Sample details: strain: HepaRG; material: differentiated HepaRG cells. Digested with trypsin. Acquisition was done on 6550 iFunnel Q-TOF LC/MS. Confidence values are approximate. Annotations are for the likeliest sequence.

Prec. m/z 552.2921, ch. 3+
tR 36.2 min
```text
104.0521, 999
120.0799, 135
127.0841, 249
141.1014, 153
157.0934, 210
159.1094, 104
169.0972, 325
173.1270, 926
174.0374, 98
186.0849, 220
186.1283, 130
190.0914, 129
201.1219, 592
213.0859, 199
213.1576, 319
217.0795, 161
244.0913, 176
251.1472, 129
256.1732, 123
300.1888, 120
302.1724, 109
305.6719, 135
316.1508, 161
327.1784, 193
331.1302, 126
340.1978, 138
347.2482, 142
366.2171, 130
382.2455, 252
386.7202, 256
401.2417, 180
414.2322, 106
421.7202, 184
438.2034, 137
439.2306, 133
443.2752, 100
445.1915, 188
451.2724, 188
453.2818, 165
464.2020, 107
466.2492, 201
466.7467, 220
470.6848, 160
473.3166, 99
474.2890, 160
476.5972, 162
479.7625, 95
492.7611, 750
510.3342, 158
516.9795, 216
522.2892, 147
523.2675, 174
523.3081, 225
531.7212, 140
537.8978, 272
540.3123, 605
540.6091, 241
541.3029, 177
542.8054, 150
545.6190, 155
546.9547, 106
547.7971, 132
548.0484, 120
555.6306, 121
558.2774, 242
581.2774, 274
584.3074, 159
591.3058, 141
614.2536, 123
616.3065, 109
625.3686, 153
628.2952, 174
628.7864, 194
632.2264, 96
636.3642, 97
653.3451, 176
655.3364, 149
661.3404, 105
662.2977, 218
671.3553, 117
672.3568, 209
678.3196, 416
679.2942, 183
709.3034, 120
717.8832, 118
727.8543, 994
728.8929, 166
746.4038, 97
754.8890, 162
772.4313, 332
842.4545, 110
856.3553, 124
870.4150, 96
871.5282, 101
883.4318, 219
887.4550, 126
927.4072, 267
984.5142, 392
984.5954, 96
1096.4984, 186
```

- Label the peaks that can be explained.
  510.3342 → y4+
625.3686 → y5+ +D
772.4313 → y6+ +F
386.7202 → y6++
887.4550 → y7+ +D
984.5142 → y8+ +P
492.7611 → y8++
558.2774 → y9++ +M
439.2306 → y11+++ +IS
340.1978 → b3+ +(+43.01)-APK
453.2818 → b4+ +I
540.3123 → b5+ +S
671.3553 → b6+ +M
883.4318 → b8+ +PD
754.8890 → b13++
653.3451 → b6-H2O+
327.1784 → b6-H2O++
104.0521 → immonium M
120.0799 → immonium F

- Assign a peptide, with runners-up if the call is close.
  - (+43.01)-APKISMPDFDLHLK (85%)
- something else (15%)